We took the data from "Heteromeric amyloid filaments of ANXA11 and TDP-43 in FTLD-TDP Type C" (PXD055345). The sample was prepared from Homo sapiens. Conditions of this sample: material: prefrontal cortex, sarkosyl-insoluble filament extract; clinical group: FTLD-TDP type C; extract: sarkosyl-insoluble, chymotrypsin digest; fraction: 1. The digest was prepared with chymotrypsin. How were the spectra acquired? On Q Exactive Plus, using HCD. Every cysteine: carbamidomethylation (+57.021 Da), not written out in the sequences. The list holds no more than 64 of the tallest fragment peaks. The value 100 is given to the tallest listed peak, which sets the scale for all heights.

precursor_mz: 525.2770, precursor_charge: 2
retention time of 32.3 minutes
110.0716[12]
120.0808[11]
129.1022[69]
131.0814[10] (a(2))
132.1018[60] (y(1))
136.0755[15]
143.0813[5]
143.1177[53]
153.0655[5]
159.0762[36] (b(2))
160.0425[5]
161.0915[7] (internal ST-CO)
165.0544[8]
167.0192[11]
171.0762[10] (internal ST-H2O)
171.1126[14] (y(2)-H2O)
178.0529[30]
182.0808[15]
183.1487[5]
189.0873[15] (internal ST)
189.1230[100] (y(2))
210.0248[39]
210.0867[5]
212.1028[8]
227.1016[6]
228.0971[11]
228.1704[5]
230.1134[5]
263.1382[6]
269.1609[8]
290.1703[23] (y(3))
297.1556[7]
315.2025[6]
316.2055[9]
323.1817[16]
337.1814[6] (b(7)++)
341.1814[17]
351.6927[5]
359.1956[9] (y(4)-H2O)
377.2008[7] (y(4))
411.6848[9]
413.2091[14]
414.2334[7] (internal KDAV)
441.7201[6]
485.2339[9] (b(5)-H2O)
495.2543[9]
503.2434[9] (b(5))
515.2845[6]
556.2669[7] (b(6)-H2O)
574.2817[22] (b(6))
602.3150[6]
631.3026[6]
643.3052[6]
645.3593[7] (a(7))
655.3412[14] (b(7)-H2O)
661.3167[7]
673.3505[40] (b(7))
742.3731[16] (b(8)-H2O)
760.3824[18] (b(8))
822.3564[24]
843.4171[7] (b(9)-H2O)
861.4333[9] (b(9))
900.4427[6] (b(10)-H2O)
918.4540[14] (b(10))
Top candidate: TGTKDAVSTGL
Match confidence: secure, 99%
Modified residues: none
Error: -0.6 ppm
Intensity explained: 50%
Backbone bonds with an ion: 7 of 10
Protein's organism: Homo sapiens
Measured neutral mass: 1048.539 Da
Residues whose order the peaks leave open: T1-G2, T3-D5